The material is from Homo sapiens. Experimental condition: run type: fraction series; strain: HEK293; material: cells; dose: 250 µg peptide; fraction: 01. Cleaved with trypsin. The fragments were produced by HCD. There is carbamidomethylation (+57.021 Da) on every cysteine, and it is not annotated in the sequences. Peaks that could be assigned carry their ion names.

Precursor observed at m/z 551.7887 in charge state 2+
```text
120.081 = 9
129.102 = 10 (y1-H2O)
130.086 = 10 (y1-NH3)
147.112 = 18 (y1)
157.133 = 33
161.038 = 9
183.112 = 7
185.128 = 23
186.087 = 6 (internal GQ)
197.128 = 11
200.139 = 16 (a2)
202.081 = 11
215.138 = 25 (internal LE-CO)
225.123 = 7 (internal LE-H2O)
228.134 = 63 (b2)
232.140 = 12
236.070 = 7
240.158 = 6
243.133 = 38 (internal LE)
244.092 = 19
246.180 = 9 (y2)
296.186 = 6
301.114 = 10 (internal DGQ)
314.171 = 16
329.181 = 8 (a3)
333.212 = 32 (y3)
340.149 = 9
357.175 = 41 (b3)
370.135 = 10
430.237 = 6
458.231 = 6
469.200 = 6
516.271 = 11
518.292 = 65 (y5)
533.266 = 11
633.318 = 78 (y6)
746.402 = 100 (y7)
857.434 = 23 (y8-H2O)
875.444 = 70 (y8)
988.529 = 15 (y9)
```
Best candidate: [+43.0058]-ALELDGQSVK, 0.99
Chemical formula: C46H79N13O18 | Mass error: -3.4 ppm | Explained intensity: 74% | Cleavages seen: 8 of 9 | From protein: E3 ubiquitin-protein ligase CHIP (STUB1, Q9UNE7) | Organism: Homo sapiens | Observed mass: 1101.563 Da | Stretches of unproven order: G6-Q7